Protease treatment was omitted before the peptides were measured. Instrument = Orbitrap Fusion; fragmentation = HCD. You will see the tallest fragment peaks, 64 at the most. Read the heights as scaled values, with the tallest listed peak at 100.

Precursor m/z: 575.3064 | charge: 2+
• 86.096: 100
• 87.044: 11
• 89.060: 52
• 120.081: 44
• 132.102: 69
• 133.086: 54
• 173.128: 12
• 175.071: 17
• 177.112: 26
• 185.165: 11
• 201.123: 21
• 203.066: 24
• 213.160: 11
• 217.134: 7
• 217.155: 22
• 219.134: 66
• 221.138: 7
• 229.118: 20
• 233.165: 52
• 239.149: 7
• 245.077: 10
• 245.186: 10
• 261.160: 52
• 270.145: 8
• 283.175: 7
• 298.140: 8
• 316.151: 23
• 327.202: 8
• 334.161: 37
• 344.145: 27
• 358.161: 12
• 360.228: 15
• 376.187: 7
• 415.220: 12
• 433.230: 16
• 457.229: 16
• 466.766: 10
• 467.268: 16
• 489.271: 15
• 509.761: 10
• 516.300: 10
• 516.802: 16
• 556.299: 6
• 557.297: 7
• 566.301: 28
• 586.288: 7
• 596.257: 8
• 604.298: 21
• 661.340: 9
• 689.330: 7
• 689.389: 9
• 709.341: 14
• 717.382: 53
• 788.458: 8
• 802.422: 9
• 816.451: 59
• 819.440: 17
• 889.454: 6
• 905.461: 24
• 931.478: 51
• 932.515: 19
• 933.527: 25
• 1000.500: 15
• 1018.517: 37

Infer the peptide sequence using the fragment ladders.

Precursor neutral mass is 1148.598 Da (m/z 575.3064, charge state 2+).

y series from the C-terminal end, starting value H2O + H+ (19.018):
y1 132.102: +113.084 = L/I
y2 219.134: +87.032 = S
y3 334.161: +115.027 = D
y4 433.230: +99.069 = V
y6 661.340: +228.110 = a gap that may be D + L/I, or E + V, or M + P (this step gives no order)
y8 889.454: +228.114 = a gap that may be D + L/I, or E + V (this step gives no order)
Gap from the last y ion to MH+: 260.15 = a gap that may be F + L/I (this step gives no order)

b ladder (N-terminus first), start = proton (1.007):
b2 261.160: +260.153 = a gap that may be F + L/I (this step gives no order)
b3 360.228: +99.068 = V
b4 489.271: +129.043 = E
b5 604.298: +115.027 = D
b6 717.382: +113.084 = L/I
b7 816.451: +99.069 = V
b8 931.478: +115.027 = D
b9 1018.517: +87.039 = S
The whole peptide (MH+ - H2O) lies 113.08 above the last b ion, matching L/I

So far the sequence reads <260.153>VEDLVDSL, with masses in place of the unread parts. L = Leu or Ile.

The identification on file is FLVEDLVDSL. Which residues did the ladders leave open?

260.153 Da is FL, whose residues add up to 260.152.
Total: 1148.597 Da calculated, 1148.598 Da from the precursor.

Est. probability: 99%
Matched peaks: {"86.10": "imm L/I", "120.08": "imm F", "132.10": "y1", "175.07": "internal DS-CO", "185.17": "internal LV-CO", "201.12": "y2-H2O", "203.07": "internal DS", "213.16": "internal LV", "219.13": "y2", "229.12": "internal VE", "233.17": "a2", "245.08": "internal ED", "261.16": "b2", "316.15": "y3-H2O", "334.16": "y3", "344.15": "internal VED", "358.16": "internal EDL", "360.23": "b3", "415.22": "y4-H2O", "433.23": "y4", "457.23": "internal LVED", "489.27": "b4", "566.30": "p-H2O++", "586.29": "b5-H2O", "604.30": "b5", "661.34": "y6", "689.39": "a6", "717.38": "b6", "788.46": "a7", "816.45": "b7", "889.45": "y8", "931.48": "b8", "1000.50": "b9-H2O", "1018.52": "b9"}